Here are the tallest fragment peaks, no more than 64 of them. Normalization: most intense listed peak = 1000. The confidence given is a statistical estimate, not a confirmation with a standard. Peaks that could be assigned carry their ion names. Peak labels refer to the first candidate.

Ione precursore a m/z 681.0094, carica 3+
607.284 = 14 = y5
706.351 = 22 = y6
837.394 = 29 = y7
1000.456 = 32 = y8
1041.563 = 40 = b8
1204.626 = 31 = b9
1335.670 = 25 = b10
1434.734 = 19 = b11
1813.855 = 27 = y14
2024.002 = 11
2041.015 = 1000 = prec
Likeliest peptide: VKHKQC(+57.02)FLYMVC(+57.02)QTAK
Estimated probability: 90%
Other contenders: none in contention
Elemental formula: C90H145N25O23S3; Calculated monoisotopic mass: 2040.0107 Da; Backbone bonds with an ion: 5 of 15; Taxon: Mus musculus; Observed mass: 2040.006 Da

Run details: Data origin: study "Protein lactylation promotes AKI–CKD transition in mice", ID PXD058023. Material from Mus musculus was analysed. Digestion: trypsin. The instrument was timsTOF Pro. The software merged each recognised isotope cluster into one peak at charge 1.